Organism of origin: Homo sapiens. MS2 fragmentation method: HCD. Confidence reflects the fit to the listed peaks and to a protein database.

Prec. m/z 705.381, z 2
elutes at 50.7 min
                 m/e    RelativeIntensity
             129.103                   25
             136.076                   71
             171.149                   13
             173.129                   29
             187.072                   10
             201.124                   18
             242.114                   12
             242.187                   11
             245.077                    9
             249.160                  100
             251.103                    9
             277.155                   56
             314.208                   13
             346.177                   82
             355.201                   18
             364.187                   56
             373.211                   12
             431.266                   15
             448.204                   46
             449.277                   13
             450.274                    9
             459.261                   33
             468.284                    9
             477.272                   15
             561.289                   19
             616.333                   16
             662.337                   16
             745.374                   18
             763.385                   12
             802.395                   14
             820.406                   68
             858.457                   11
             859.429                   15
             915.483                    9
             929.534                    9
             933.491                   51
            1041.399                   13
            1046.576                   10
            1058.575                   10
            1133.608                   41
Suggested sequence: LYSILGTTLKDEG
Match probability: 99%
Lower-ranked matches: n/a
Formula: C63H104N14O22
Monoisotopic mass: 1408.7450 Da
Explained intensity: 83%
Cleavages seen: 8 of 12
Peak identities:
136.076: Y immonium
173.129: int SI-CO
187.072: y2-H2O
201.124: int SI
242.187: int LK
245.077: int DE
249.160: a2
251.103: int YS
277.155: b2
314.208: int SIL
346.177: b3-H2O
364.187: b3
373.211: int LGTT
448.204: y4
449.277: a4
459.261: b4-H2O
477.272: b4
561.289: y5
662.337: y6
745.374: y7-H2O
763.385: y7
802.395: y8-H2O
820.406: y8
915.483: y9-H2O
933.491: y9
1046.576: y10
1133.608: y11